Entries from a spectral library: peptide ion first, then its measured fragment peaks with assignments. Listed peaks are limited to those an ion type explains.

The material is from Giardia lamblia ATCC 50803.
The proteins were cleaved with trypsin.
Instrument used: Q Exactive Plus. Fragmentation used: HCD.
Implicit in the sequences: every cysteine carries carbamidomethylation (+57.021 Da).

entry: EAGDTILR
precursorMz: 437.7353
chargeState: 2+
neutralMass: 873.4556
x: [74.061,84.045,86.097,102.055,173.056,173.092,175.119,183.076,187.144,189.087,197.129,215.139,217.082,288.203,328.690,401.286,456.172,502.336,674.383]
RelativeIntensity: [0.222,0.215,1.000,0.184,0.086,0.238,0.530,0.355,0.161,0.292,0.109,0.116,0.330,0.437,0.154,0.230,0.087,0.348,0.270]
annotation: ["imm. T","imm. E-H2O","imm. L/I","a1","int GD","a2","y1","b2-H2O","int TI-CO","int DT-CO","int TI-H2O","int TI","int DT","y2","y6-H2O++","y3","b5-H2O","y4","y6"]
ID confidence: very strong

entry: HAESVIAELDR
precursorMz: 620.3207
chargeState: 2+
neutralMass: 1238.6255
x: [86.097,102.055,110.072,175.119,181.109,209.103,320.135,338.145,403.228,603.311,611.313,716.393,902.495,1031.536,1102.572]
RelativeIntensity: [0.521,0.088,1.000,0.348,0.301,0.811,0.229,0.090,0.082,0.117,0.165,0.202,0.239,0.527,0.393]
annotation: ["imm. L/I","imm. E","imm. H","y1","a2","b2","b3-H2O","b3","y3","y5","precursor-H2O++","y6","y8","y9","y10"]
ID confidence: very strong

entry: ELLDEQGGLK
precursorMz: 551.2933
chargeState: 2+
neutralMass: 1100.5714
x: [84.045,84.081,86.097,101.071,102.055,129.102,130.087,147.113,201.124,215.139,225.123,229.118,243.134,245.077,317.218,338.207,374.239,485.273,502.297,613.327,631.340,746.368,859.453]
RelativeIntensity: [0.065,0.051,1.000,0.033,0.074,0.125,0.052,0.090,0.050,0.474,0.073,0.071,0.180,0.033,0.029,0.036,0.113,0.039,0.076,0.038,0.153,0.422,0.239]
annotation: ["imm. E-H2O","imm. K-NH3","imm. L/I","imm. Q","a1","y1-H2O","y1-NH3","y1","int LD-CO","a2","b2-H2O","int LD","b2","int DE","y3","b3-H2O","y4","y5-NH3","y5","y6-H2O","y6","y7","y8"]
ID confidence: very strong

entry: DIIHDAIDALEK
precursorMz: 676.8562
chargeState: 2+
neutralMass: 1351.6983
x: [102.056,110.072,129.102,130.087,147.113,201.124,229.118,253.094,258.145,276.155,460.280,479.261,506.260,562.800,575.302,665.324,759.425,778.409,874.448,893.433,964.477,1011.516]
RelativeIntensity: [0.294,0.880,0.572,0.344,0.730,0.868,0.770,0.192,0.297,0.280,0.320,0.248,1.000,0.261,0.212,0.187,0.292,0.177,0.672,0.241,0.373,0.631]
annotation: ["imm. E","imm. H","y1-H2O","y1-NH3","y1","a2","b2","int HD","y2-H2O","y2","y4","b4","y9++","y10++","y5","b6","y7","b7","y8","b8","b9","y9"]
ID confidence: very strong

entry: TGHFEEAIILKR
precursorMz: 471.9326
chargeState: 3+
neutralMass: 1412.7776
x: [102.055,110.072,120.081,159.076,175.119,200.139,265.195,303.213,416.299,419.245,529.382,772.324]
RelativeIntensity: [0.359,0.704,1.000,0.232,0.702,0.454,0.225,0.228,0.575,0.216,0.762,0.398]
annotation: ["imm. E","imm. H","imm. F","b2","y1","y3-NH3++","y4++","y2","y3","y10+++","y4","b7"]
ID confidence: very strong